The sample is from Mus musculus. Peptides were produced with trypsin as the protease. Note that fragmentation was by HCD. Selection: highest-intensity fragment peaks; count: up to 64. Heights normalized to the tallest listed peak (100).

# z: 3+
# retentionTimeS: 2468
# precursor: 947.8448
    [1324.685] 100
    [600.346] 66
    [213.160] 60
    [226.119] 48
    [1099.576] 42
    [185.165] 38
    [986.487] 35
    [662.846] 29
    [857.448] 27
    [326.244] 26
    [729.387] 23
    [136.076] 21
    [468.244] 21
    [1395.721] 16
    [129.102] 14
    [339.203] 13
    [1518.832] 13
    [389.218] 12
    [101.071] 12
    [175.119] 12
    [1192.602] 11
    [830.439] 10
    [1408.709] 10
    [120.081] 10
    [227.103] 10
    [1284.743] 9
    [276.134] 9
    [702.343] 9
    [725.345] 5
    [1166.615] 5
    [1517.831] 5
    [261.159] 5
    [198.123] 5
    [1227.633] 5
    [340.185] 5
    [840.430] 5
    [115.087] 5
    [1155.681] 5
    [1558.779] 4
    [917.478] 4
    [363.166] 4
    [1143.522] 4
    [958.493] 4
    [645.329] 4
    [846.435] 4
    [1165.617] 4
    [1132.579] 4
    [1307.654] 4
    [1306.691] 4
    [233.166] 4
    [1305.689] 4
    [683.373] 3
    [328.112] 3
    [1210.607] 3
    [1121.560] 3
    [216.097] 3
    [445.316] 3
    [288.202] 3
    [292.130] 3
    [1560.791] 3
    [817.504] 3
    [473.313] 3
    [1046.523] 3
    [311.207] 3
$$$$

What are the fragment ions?
- y1 +R, 175.119
- y2 +L, 288.202
- y5 +PTN, 600.346
- y6 +E, 729.387
- y7 +Q, 857.448
- y8 +E, 986.487
- y9 +L, 1099.576
- y10 +Q, 1227.633
- y11 +P, 1324.685
- y11^2, 662.846
- y12 +A, 1395.721
- y13 +Y, 1558.779
- b2 +IV, 213.160
- b3 +I, 326.244
- b4 +F, 473.313
- b10, 1155.681
- b13 +QYA, 1517.831
- y10-NH3, 1210.607
- y11-NH3, 1307.654
- a2, 185.165
- a4, 445.316
- internal-PQ-CO, 198.123
- internal-QS, 216.097
- internal-PQ, 226.119
- internal-PE, 227.103
- internal-IF-CO, 233.166
- internal-IF, 261.159
- internal-FQ, 276.134
- internal-QY, 292.130
- internal-PQL, 339.203
- internal-PEI, 340.185
- internal-FQS, 363.166
- internal-IFQ, 389.218
- internal-PEIQ, 468.244
- internal-PEIQYA, 702.343
- internal-PQLEQE, 725.345
- immonium Q, 101.071
- immonium F, 120.081
- immonium Y, 136.076

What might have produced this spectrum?
IVIFQSKPEIQYAPQLEQEPTNLR 99%

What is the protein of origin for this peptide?
Transmembrane protein 59 (Tmem59, Q9QY73), residues 177 to 200.